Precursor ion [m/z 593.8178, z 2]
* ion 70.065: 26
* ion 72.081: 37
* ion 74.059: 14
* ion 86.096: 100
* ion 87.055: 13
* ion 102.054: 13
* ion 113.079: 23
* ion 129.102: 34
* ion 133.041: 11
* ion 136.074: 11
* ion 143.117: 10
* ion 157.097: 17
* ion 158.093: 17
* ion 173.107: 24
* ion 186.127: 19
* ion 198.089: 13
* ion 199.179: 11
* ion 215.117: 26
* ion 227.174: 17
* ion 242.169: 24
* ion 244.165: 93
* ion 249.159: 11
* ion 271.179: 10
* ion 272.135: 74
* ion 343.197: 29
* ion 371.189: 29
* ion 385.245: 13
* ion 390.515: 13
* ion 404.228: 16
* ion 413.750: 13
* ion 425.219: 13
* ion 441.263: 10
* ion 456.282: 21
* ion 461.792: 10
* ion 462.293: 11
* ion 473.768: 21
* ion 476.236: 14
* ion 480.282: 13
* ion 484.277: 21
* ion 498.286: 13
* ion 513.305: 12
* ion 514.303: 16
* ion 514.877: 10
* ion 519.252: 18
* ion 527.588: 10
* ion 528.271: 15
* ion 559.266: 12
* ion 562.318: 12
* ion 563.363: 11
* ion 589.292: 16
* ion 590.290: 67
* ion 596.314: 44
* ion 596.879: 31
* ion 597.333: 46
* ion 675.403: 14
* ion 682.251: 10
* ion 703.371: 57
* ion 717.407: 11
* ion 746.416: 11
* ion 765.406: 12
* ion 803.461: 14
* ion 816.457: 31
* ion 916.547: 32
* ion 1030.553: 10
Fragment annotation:
| m/z | ion |
|---|---|
| 404.228 | y4 |
| 519.252 | y5 |
| 590.290 | y6 |
| 703.371 | y7 |
| 816.457 | y8 |
| 1030.553 | y10 |
| 157.097 | b2 |
| 371.189 | b4 |
| 484.277 | b5 |
| 158.093 | y1-NH3 |
| 215.117 | y2-NH3 |
| 765.406 | b8-H2O |
| 129.102 | a2 |
| 343.197 | a4 |
| 456.282 | a5 |
| 72.081 | V immonium |
| 74.059 | T immonium |
| 86.096 | L/I immonium |
Matches:
- GVDVLIADTAGR | near certain
PTMs: none; Formula: C50H87N15O18; Monoisotopic mass: 1185.6354 Da; Bond coverage: 6 of 11; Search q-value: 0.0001; Species: Pseudomonas taiwanensis; Neutral mass: 1185.621 Da

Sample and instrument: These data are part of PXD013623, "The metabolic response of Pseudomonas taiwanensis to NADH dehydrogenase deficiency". Species: Pseudomonas taiwanensis. Sample conditions: strain: VLB120; material: cells. The digesting enzyme was trypsin. Data were collected on 6550 iFunnel Q-TOF LC/MS.